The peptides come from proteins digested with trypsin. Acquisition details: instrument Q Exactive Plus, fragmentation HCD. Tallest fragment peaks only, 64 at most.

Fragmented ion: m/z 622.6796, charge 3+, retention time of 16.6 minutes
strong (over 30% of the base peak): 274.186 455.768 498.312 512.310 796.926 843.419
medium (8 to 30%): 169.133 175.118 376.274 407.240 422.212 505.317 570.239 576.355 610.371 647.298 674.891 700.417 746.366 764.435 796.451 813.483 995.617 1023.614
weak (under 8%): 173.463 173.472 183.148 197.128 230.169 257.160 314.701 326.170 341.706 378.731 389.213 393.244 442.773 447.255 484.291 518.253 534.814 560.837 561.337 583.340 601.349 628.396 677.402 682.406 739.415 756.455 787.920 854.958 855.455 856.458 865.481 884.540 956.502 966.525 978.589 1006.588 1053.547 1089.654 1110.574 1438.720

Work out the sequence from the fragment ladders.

The precursor at m/z 622.6796 with charge 3+ has a neutral mass of 1865.017 Da.

With water plus a proton (19.018) as the starting point, the y ladder from the C-terminus reads:
y1 175.118: +156.100 = R
y2 274.186: +99.068 = V
y3 389.213: +115.027 = D
y4 518.253: +129.040 = E
y5 647.298: +129.045 = E
y6 746.366: +99.068 = V
y7 843.419: +97.053 = P
y8 956.502: +113.083 = L/I
y9 1053.547: +97.045 = P
y10 1110.574: +57.027 = G
MH+ - last y ion: 755.45 = a gap that this step does not resolve

b-ion ladder, read starting at the N-terminus, from a single proton (1.007):
b? 628.396: +627.389 = a gap that this step does not resolve
b? 756.455: +128.059 = Q
b? 813.483: +57.028 = G
b? 1023.614: +210.131 = possibly L/I + P

Putting the steps together: [gap 627.389]QGPLPVEEDVR. This is not a full sequence. Leu and Ile weigh the same, so both are written L.

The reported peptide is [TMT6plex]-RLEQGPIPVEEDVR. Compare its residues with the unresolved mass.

[TMT6plex]-RLE weighs 627.391, for the gap of 627.389.
The peptide's calculated mass is 1865.021 Da.

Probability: 99%
Peak annotations:
- 274.19: y2
- 796.93: b12^2
- 843.42: y7
- 455.77: b6^2
- 512.31: b7^2
- 995.62: a7
- 1023.61: b7
- 813.48: b5
- 647.30: y5
- 570.24: internal-PVEED
- 175.12: y1
- 796.45: b5-17
- 746.37: y6
- 407.24: b5^2
- 422.21: y7^2
- 674.89: b10^2
- 169.13: internal-PV-28
- 610.37: b9^2
- 197.13: internal-PV
- 314.70: b3^2
- 561.34: b8^2 isotope
- 739.42: b11^2
- 560.84: b8^2
- 518.25: y4
- 230.17: cleaved tag
- 1006.59: b7-17
- 628.40: b3
- 326.17: internal-PVE
- 378.73: b4^2
- 1053.55: y9
- 956.50: y8
- 257.16: y2-17
- 447.26: b6-17^2
- 1110.57: y10
- 389.21: y3
- 756.46: b4
- 787.92: b12-18^2